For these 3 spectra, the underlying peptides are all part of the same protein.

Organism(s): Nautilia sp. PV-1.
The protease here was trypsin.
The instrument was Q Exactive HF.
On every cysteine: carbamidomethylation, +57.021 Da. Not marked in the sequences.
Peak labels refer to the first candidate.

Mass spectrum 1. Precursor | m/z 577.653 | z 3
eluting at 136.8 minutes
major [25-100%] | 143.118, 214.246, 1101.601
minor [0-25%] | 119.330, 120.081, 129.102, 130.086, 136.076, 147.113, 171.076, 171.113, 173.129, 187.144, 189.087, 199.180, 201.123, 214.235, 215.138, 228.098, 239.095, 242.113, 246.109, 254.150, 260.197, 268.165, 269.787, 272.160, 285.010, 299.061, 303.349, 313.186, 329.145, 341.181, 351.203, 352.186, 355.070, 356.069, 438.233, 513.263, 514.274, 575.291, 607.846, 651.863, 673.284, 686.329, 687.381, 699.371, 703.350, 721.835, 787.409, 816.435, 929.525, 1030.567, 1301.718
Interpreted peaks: {"y1 +K": 147.113, "y3 +GF": 351.203, "y4 +S": 438.233, "y5 +H": 575.291, "y6 +Q": 703.350, "y7 +L": 816.435, "y8 +L": 929.525, "y9 +T": 1030.567, "y10 +A": 1101.601, "y11++ +I": 607.846, "y12 +S": 1301.718, "b2 +GI": 171.113, "b3 +T": 272.160, "y1-H2O": 129.102, "y1-NH3": 130.086, "y6-NH3": 686.329, "b3-H2O": 254.150, "b4-H2O": 341.181, "a2": 143.118, "int(TS-H2O)": 171.076, "int(SI-CO)": 173.129, "int(IT-CO)": 187.144, "int(TS)": 189.087, "int(SI)": 201.123, "int(IT)": 215.138, "int(SAS-H2O)": 228.098, "int(SAS)": 246.109, "Imm-F": 120.081}
Leading candidate: GITSASIATLLQHSGFK
Posterior probability: 99%

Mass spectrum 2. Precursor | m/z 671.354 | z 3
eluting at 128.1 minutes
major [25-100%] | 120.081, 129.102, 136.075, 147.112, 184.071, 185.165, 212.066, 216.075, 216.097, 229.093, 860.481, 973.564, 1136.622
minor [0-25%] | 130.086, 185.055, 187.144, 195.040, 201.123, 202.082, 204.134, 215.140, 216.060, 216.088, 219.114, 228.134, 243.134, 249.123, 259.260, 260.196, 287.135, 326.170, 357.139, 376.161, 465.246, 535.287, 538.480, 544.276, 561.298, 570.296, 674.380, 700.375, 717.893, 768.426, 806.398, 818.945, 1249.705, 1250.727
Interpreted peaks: {"y4": 561.298, "y5 +I": 674.380, "y7 +SV": 860.481, "y8 +L": 973.564, "y9 +Y": 1136.622, "y10 +I": 1249.705, "y12++ +GQ": 717.893, "y13++ +T": 768.426, "y14++ +T": 818.945, "b2 +NN": 229.093, "b3 +F": 376.161, "y2-NH3": 287.135, "y4-NH3": 544.276, "b2-NH3": 212.066, "int(LS)": 201.123, "int(IE-CO)": 215.140, "int(IE)": 243.134, "int(FT)": 249.123, "Imm-F": 120.081, "Imm-Y": 136.075}
Leading candidate: NNFTTGQIYLSVIEKER
Posterior probability: 99%

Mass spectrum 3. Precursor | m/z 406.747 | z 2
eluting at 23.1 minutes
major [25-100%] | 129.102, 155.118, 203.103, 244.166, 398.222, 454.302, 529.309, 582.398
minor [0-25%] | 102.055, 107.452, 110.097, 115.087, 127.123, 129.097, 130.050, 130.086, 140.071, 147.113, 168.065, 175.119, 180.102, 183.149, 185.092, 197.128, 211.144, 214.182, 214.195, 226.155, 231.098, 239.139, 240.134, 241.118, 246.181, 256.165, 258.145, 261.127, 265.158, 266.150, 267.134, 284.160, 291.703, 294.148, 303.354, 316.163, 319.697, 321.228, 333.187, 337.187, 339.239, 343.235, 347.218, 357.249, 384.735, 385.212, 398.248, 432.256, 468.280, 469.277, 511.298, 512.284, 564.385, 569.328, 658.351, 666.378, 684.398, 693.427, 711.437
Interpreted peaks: {"y1 +K": 147.113, "y2 +P": 244.166, "y3 +L": 357.249, "y4 +P": 454.302, "y5 +K": 582.398, "y5++": 291.703, "y6 +E": 711.437, "b2 +TE": 231.098, "b5 +KPL": 569.328, "b6 +P": 666.378, "y1-H2O": 129.102, "y1-NH3": 130.086, "y2-H2O": 226.155, "y3-H2O": 339.239, "y6-H2O": 693.427, "y6-H2O++": 347.218, "a2": 203.103, "int(EKPL)": 468.280, "Imm-E": 102.055}
Leading candidate: TEKPLPK
Posterior probability: 99%

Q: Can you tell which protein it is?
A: CTP synthase (pyrG, B9L7R9, Nautilia profundicola).

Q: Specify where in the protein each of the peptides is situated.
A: GITSASIATLLQHSGFK (18-34), NNFTTGQIYLSVIEKER (87-103), TEKPLPK (211-217).

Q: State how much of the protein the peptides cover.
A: In residues: 41 of 545, or 8%.